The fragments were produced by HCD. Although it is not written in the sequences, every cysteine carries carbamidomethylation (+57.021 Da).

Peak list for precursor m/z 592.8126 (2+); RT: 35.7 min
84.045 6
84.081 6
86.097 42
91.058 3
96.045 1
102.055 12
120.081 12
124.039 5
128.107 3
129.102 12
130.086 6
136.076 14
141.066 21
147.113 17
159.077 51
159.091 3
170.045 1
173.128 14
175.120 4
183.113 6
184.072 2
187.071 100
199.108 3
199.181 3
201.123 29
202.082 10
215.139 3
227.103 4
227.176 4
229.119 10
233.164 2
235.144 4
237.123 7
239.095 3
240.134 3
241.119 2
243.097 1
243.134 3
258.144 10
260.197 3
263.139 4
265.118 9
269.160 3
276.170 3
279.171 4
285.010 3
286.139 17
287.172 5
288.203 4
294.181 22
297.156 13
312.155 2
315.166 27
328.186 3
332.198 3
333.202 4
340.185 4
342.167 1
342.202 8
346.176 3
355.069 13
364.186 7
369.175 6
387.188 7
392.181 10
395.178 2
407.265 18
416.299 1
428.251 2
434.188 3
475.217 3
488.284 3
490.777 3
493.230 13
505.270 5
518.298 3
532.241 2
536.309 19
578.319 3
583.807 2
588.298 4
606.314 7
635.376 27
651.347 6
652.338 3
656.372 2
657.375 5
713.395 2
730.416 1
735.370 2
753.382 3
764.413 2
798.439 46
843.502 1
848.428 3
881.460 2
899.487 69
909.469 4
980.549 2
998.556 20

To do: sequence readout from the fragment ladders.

The neutral mass of the precursor (m/z 592.8126, 2+) is 1183.611 Da.

With water plus a proton (19.018) as the starting point, the y ladder from the C-terminus reads:
y1 147.113: +128.095 = K
y2 294.181: +147.068 = F
y3 407.265: +113.084 = L/I
y4 536.309: +129.044 = E
y5 635.376: +99.067 = V
y6 798.439: +163.063 = Y
y7 899.487: +101.048 = T
y8 998.556: +99.069 = V
Mass difference, last y ion to MH+: 186.06 = perhaps W, or A + D, or E + G (order unknown)

Beginning at a proton (1.007), read the b ions from the N-terminus:
b? 187.071: +186.064 = perhaps W, or A + D, or E + G (order unknown)
b? 286.139: +99.068 = V
b? 387.188: +101.049 = T

So far the sequence reads [186.064]VTYVELFK, with masses in place of the unread parts. L stands for leucine or isoleucine, which have the same mass.

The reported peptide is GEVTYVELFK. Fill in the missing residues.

- GE: calculated 186.064, observed 186.064
Its calculated mass is 1183.612 Da, and the precursor gives 1183.611.

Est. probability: 0.99
Peak identities:
  187.07 b2
  899.49 y7
  159.08 a2
  798.44 y6
  86.10 L/I immonium
  201.12 VT internal
  635.38 y5
  294.18 y2
  998.56 y8
  536.31 y4
  407.27 y3
  147.11 y1
  286.14 b3
  136.08 Y immonium
  173.13 VT-CO internal
  493.23 EVTY internal
  120.08 F immonium
  129.10 y1-H2O
  102.06 E immonium
  229.12 EV internal
  258.14 a3
  392.18 YVE internal
  265.12 TY internal
  342.20 VEL internal
  237.12 TY-CO internal
  387.19 b4
  364.19 VTY internal
  369.18 b4-H2O
  84.05 E-H2O immonium
  183.11 VT-H2O internal
  84.08 K-NH3 immonium
  130.09 y1-NH3
  263.14 YV internal
  235.14 YV-CO internal
  215.14 EL-CO internal
  346.18 VTY-H2O internal
  490.78 y8-H2O++
  276.17 y2-H2O
  518.30 y4-H2O
  243.13 EL internal
  980.55 y8-H2O
  532.24 b5-H2O
  583.81 precursor-H2O++